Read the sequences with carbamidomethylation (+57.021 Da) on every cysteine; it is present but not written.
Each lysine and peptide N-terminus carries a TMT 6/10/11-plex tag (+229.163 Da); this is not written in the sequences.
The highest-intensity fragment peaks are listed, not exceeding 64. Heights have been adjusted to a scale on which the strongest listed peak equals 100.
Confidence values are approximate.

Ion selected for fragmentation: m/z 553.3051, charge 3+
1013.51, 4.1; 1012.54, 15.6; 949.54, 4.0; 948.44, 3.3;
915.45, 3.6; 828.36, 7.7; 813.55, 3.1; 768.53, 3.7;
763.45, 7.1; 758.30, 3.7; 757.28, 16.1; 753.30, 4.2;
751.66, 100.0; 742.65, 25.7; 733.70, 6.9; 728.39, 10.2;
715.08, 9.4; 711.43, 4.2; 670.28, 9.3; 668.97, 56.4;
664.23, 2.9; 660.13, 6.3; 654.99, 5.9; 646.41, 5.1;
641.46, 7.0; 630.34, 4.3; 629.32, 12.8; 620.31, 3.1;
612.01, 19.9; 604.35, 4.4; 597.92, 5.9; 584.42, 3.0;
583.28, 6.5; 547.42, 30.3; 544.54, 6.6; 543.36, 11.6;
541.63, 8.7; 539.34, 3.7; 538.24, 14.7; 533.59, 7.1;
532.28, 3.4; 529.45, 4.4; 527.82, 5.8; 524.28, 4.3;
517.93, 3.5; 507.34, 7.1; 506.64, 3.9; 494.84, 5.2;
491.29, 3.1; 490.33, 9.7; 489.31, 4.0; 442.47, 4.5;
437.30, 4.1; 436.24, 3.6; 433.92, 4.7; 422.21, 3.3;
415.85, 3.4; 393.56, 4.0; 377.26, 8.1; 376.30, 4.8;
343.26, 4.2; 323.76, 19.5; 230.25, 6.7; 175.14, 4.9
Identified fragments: {"y1": 175.14, "b3^2+": 323.76, "b1": 377.26, "y3": 436.24, "b2": 490.33, "b2 iso1": 491.29, "b7^2+": 494.84, "b8^2+": 538.24, "precursor-18^3+": 547.42, "y4": 583.28, "y4 iso1": 584.42, "b9^2+": 612.01, "b3-17": 629.32, "b3-17 iso1": 630.34, "y11^2+": 641.46, "b3": 646.41, "b10^2+": 668.97, "y5": 670.28, "b11^2+": 742.65, "y6": 757.28, "y6 iso1": 758.30, "y7": 828.36, "y8": 915.45, "y9": 1012.54, "y9 iso1": 1013.51}
Peptide call: FLRPSASSFNFR (0.99)
PTMs: only the fixed ones
Theoretical neutral mass: 1656.8939 Da
Mass error: -0.3 ppm
Share of listed intensity explained: 50%
Organism: Paratrimastix pyriformis

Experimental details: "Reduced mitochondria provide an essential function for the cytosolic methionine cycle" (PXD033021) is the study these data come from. The biological material was derived from Paratrimastix pyriformis. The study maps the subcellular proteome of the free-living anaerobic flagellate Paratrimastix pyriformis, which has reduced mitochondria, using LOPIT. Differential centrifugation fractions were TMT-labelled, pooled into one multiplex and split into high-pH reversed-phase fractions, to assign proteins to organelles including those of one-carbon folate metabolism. Experimental condition: material: cells; tmt channels: differential centrifugation subcellular fractions (LOPIT). Digest: trypsin. Note that the data were acquired on Orbitrap Fusion with CID fragmentation. Fragment tolerance: 0.5 m/z.